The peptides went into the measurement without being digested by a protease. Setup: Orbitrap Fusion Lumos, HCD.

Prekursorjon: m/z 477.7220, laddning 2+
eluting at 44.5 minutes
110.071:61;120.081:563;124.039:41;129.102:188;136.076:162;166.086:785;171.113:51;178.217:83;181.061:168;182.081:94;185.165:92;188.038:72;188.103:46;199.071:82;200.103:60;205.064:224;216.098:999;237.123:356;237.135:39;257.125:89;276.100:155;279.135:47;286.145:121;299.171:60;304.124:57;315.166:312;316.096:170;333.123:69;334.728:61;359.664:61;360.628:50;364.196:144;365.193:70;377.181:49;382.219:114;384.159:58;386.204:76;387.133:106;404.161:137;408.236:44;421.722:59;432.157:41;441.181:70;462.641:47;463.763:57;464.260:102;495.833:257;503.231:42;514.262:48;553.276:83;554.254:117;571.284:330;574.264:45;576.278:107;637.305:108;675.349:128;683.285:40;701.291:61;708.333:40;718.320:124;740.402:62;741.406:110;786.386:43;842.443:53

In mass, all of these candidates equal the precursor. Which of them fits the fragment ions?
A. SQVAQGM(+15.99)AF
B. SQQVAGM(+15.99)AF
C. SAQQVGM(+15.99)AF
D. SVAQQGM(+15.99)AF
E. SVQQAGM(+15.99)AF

Answer: A, SQVAQGM(+15.99)AF. Totals of matched b and y ions: 10 for A, 8 for B, 7 for C, 8 for D and 8 for E.

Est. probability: 99%
Ions assigned:
166.086 y1
237.123 y2
384.159 y3
441.181 y4
216.098 b2
315.166 b3
386.204 b4
514.262 b5
571.284 b6
718.320 b7
377.181 y4-64
576.278 y6-64
675.349 y7-64
199.071 b2-17
553.276 b6-18
554.254 b6-17
701.291 b7-17
188.103 a2
171.113 internal VA
200.103 internal AQ
205.064 internal GM(+15.99)
257.125 internal AQG
276.100 internal GM(+15.99)A
299.171 internal QVA
333.123 internal QGM(+15.99)
404.161 internal AQGM(+15.99)
120.081 F immonium